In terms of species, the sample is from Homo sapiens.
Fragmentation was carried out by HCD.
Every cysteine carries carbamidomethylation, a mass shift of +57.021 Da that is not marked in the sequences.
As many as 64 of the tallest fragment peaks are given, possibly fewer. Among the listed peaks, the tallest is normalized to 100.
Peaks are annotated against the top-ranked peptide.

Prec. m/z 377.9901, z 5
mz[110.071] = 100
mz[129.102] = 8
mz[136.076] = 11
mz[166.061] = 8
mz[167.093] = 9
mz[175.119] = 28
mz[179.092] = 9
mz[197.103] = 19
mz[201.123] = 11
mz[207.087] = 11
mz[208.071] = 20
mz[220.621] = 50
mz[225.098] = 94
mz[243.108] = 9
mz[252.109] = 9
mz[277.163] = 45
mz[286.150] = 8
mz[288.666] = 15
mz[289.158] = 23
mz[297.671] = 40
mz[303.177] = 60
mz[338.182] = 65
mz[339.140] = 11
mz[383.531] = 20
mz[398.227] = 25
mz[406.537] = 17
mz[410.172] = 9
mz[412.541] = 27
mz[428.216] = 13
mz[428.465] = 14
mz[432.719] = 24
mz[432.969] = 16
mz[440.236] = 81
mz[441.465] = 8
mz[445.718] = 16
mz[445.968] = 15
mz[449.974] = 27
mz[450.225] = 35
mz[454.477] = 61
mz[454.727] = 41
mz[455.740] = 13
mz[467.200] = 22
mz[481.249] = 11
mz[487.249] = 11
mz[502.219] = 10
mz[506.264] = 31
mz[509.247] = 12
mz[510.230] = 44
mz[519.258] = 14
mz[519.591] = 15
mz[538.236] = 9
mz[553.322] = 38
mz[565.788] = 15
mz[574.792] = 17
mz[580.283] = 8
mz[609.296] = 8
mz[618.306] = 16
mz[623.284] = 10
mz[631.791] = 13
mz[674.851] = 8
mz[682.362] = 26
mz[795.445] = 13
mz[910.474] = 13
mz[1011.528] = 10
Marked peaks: 175.119 (y1 +R), 303.177 (y2 +Q), 440.236 (y3 +H), 220.621 (y3²⁺), 553.322 (y4 +L), 277.163 (y4²⁺), 682.362 (y5 +E), 795.445 (y6 +L), 398.227 (y6²⁺), 910.474 (y7 +D), 455.740 (y7²⁺), 1011.528 (y8 +T), 506.264 (y8²⁺), 574.792 (y9²⁺ +H), 383.531 (y9³⁺), 618.306 (y10²⁺ +S), 412.541 (y10³⁺), 674.851 (y11²⁺ +L), 538.236 (b5), 286.150 (y2-NH3), 565.788 (y9-H2O²⁺), 197.103 (int. SH-CO), 201.123 (int. LS), 207.087 (int. SH-H2O), 225.098 (int. SH), 243.108 (int. NQ), 252.109 (int. HN), 338.182 (int. LSH), 339.140 (int. SHN), 467.200 (int. SHNQ), 110.071 (Imm-H)
Top hit: ASHNQLSHTDLELHQR
Match probability: 0.99
Precursor mass error: -2.6 ppm; Explained intensity: 60%; Protein: DISP complex protein LRCH3 (LRCH3, Q96II8); Neutral mass: 1884.914 Da; Residues the ladder does not order: A1-Q5